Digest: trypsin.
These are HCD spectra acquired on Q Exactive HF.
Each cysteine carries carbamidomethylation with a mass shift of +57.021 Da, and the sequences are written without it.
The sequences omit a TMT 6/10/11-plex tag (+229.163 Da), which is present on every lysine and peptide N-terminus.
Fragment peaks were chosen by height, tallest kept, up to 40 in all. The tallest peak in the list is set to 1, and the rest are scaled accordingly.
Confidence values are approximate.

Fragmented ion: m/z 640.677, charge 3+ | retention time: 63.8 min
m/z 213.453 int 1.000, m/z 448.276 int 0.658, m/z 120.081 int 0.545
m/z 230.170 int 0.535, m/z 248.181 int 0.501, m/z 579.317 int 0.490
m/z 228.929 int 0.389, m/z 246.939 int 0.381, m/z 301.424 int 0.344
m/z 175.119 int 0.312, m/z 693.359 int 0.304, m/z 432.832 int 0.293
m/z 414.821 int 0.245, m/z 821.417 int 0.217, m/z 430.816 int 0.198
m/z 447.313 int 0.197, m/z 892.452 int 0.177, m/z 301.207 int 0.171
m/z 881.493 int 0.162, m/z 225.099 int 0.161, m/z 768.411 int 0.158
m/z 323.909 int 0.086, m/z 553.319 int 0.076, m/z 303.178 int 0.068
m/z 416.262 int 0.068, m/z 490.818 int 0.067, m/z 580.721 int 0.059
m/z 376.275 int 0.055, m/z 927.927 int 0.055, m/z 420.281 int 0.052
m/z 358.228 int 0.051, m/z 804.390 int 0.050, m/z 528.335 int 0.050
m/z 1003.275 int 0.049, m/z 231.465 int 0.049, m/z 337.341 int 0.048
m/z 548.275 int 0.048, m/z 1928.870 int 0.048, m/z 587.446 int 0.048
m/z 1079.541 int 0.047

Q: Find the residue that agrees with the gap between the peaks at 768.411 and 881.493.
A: They sit 113.082 apart, and that matches leucine or isoleucine (L/I) (residue mass 113.084).

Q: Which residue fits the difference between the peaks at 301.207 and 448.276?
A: Spacing 147.069 -> phenylalanine (F), residue mass 147.068.

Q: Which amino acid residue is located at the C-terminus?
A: Arginine (R)

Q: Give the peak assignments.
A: 120.08 is Imm-F, 175.12 is y1, 225.10 is internal-SH, 230.17 is intact tag, 301.21 is b1, 303.18 is y2, 416.26 is y3, 420.28 is a2, 448.28 is b2, 553.32 is y4, 579.32 is b3, 693.36 is b4, 768.41 is y6, 804.39 is b5-17, 821.42 is b5, 881.49 is y7, 892.45 is b6

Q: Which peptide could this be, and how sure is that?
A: AFMNQAFLQSHIQR
Confidence: high
Other candidates: none

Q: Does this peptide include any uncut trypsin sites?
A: Missed sites: 0.